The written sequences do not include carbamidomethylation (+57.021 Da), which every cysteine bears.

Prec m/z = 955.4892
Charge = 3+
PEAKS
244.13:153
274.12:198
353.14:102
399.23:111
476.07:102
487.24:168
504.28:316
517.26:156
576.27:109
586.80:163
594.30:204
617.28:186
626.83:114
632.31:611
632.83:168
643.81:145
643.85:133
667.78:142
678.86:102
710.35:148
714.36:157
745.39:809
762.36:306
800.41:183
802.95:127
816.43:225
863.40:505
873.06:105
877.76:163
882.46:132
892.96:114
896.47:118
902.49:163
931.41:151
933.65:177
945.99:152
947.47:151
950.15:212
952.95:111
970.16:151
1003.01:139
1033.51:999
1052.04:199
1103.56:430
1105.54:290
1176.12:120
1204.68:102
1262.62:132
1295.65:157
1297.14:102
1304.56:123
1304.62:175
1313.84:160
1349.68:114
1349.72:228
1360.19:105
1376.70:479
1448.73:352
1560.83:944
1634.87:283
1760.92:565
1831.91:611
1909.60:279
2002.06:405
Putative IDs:
  VNKHPDPTTLCLIAAEAGLTEEQTQK - fairly confident
Molecular formula: C122H202N34O43S | Precursor mass error: +2.5 ppm | Cleavages seen: 11 of 25 | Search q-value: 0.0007 | Protein: Homeodomain-only protein (Hopx, Q8R1H0) | Location: 24-49 | Taxon: Mus musculus | Precursor neutral mass: 2863.446 Da | Order not fixed by the main ion series: V1-C11, G18-L19, Q23-T24, Q25-K26
Peak assignments: y(4)-17^2 at 244.13, b(9)-17^2 at 487.24, y(4) at 504.28, y(9)^2 at 517.26, b(11)^2 at 632.31, y(12)-18^2 at 643.81, b(13)^2 at 745.39, y(6) at 762.36, b(15)^2 at 816.43, y(7) at 863.40, y(9) at 1033.51, b(20)^2 at 1052.04, b(24)^2 at 1295.65, y(12) at 1304.62, b(12) at 1376.70, b(14) at 1560.83, b(16) at 1760.92, b(17) at 1831.91, b(19) at 2002.06

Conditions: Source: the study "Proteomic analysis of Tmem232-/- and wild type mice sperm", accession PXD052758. The sample was prepared from Mus musculus. Sample details: material: sperm from caudal epididymis; time: 8 weeks old; multiplexed genotypes: Tmem232 knockout and wild type. The protein sample was treated with trypsin for digestion. Measurements were performed with timsTOF Pro as the instrument. Fragment peaks have been charge-reduced to 1+ wherever their charge could be determined.